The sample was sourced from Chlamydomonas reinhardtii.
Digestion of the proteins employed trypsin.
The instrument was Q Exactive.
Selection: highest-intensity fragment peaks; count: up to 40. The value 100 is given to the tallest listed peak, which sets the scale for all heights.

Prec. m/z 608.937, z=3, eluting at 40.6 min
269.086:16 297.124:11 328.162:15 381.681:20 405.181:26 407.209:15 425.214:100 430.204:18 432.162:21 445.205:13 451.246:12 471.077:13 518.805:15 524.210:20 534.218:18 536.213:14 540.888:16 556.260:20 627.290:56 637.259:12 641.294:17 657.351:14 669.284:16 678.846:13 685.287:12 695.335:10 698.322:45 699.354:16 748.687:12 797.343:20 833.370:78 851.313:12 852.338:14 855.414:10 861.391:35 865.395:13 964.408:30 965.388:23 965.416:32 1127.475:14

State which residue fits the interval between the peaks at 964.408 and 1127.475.
Peak-to-peak difference 163.067; matches tyrosine (Y), residue mass 163.063.

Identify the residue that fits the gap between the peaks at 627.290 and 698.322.
Delta = 71.032; match: alanine (A) (residue mass 71.037).

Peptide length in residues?
16 amino acid residues.

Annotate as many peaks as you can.
328.16 = y3 | 405.18 = b3 | 407.21 = y4-H2O | 425.21 = y4 | 534.22 = b4 | 556.26 = y5 | 627.29 = y6 | 698.32 = y7 | 833.37 = b7 | 861.39 = y8 | 964.41 = b8 | 965.42 = b8 iso1 | 1127.48 = b9

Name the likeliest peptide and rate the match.
FQEELDAMYAAMPATH
Confidence: near certain, 99%

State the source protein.
Long-chain-fatty-acid--CoA ligase (CHLRE_12g507400v5, A0A2K3D2U0), residues 685 to 700; number of other genes with the same peptide: 1.

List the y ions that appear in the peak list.
y3, y4, y5, y6, y7 and y8.